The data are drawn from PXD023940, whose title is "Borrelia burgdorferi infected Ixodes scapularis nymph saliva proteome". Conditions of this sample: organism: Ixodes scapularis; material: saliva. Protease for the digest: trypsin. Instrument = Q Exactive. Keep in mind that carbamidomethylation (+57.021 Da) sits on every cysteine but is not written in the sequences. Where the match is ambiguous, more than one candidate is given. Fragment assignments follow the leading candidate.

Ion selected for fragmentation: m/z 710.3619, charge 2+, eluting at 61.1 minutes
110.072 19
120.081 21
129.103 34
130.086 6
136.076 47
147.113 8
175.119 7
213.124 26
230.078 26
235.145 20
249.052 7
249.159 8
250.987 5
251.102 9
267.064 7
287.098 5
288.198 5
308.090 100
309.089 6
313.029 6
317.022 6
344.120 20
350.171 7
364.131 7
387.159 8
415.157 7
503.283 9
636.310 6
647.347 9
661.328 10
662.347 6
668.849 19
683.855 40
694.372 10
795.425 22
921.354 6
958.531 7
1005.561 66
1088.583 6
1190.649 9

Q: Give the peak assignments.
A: y1 +K 147.11 | y6 694.37 | y7 +T 795.43 | y9 +PI 1005.56 | y9++ 503.28 | y12 +GGA 1190.65 | b2 +ND 230.08 | b3 +G 287.10 | b4 +G 344.12 | b5 +A 415.16 | y1-H2O 129.10 | y1-NH3 130.09 | imm. Y 136.08

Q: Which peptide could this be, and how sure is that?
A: NDGGAPITGYVVEK, 0.99

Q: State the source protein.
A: Putative receptor mediating netrin-dependent axon guidance (A0A4D5S1A1, Ixodes scapularis), residues 3872 to 3885.

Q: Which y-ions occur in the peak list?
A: y1, y6, y7, y9 and y12.

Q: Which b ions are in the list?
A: b2, b3, b4 and b5.